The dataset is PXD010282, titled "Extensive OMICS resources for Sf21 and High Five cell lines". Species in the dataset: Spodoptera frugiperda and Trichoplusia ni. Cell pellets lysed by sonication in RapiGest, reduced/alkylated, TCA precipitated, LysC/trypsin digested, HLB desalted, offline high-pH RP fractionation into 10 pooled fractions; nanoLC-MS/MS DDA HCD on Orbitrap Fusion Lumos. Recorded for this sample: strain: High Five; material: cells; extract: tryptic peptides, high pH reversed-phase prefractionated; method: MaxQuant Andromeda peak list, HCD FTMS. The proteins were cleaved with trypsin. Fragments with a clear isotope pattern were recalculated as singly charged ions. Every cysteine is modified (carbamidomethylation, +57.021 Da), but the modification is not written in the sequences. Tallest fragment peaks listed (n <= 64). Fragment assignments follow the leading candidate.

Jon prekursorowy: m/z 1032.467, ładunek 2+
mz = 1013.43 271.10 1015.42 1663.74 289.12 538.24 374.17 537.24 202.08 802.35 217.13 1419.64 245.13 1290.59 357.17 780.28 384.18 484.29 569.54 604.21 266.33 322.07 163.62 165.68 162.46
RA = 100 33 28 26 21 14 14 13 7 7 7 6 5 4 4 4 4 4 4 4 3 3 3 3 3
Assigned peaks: y9 = 1013.43 | b2 = 202.08 | b3 = 289.12 | b3-H2O = 271.10 | b4-H2O = 384.18 | internal PF-CO = 217.13 | internal PF = 245.13 | internal PFE = 374.17 | internal PFEY = 537.24
Best hit: SNSLPFEYIPDFSDMSSK (60%)